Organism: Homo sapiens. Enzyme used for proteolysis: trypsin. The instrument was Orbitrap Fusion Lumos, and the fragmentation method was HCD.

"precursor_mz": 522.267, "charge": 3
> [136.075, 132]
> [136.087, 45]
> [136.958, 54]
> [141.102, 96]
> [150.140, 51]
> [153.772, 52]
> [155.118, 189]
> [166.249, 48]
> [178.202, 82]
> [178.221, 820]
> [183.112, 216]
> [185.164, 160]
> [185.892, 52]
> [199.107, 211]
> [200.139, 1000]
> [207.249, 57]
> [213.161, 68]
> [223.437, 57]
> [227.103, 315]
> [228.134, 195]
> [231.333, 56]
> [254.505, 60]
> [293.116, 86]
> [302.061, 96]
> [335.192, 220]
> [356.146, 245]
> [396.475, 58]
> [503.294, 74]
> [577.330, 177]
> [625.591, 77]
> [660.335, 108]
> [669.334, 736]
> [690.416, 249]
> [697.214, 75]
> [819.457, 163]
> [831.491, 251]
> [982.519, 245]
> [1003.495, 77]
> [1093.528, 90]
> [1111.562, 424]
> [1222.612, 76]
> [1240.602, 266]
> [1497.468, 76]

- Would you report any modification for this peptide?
  Yes, report a diglycine remnant of ubiquitin on K9.

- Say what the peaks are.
  - 335.19: y3 +STK
- 577.33: y4 +K[+114.0429]
- 690.42: y5 +L
- 819.46: y6 +E
- 982.52: y7 +Y
- 1111.56: y8 +E
- 1240.60: y9 +E
- 669.33: y10++ +P
- 228.13: b2 +NL
- 200.14: a2
- 199.11: int PE-CO
- 227.10: int PE
- 293.12: int EY
- 356.15: int PEE
- 136.08: Imm-Y

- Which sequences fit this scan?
  NLPEEYELK[+114.0429]STK [high, 90%] or NLPEEYELKSTK[+114.0429] [very low, 10%]
The doubt is over which residue is modified.

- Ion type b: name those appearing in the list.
  b2.